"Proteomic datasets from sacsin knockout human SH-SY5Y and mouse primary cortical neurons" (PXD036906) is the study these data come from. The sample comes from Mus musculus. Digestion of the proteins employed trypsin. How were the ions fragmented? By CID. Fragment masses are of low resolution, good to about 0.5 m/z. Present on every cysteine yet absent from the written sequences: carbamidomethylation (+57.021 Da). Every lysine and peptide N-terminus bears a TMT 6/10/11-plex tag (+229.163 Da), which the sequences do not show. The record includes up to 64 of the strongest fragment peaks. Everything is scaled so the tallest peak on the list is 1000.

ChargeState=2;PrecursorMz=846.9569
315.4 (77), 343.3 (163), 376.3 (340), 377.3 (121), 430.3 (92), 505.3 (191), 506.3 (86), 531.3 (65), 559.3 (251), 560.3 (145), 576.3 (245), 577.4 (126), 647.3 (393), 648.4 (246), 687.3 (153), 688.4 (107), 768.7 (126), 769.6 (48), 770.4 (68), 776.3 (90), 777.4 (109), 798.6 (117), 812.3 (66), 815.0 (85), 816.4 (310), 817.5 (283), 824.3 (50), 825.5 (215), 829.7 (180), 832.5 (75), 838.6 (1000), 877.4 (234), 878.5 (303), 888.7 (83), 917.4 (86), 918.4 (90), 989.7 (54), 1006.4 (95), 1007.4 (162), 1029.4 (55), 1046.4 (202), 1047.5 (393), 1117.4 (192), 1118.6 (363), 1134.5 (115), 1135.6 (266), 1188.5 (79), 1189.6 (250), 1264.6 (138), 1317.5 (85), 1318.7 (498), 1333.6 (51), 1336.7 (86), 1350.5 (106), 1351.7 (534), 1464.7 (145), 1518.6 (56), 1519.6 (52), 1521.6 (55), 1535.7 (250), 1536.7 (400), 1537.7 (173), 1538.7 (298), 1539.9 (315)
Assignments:
376.3: y1 +K
505.3: y2 +E
576.3: y3 +A
647.3: y4 +A
776.3: y5 +E
877.4: y6 +T
1006.4: y7 +E
1134.5: y8 +Q
1350.5: y10 +SE
343.3: b1 +L
430.3: b2 +S
559.3: b3 +E
687.3: b4 +Q
816.4: b5 +E
917.4: b6 +T
1046.4: b7 +E
1117.4: b8 +A
1188.5: b9 +A
1317.5: b10 +E
1333.6: y10-NH3
1029.4: b7-NH3
315.4: a1
531.3: a3
377.3: y1 isotope
506.3: y2 isotope
Proposed peptide: LSEQETEAAEK (99%)
Elemental formula: C66[13C]8H123N15[15N]2O27
Precursor error: +0.5 ppm
Matched intensity: 33%
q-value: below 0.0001
Order not shown by the fragments: none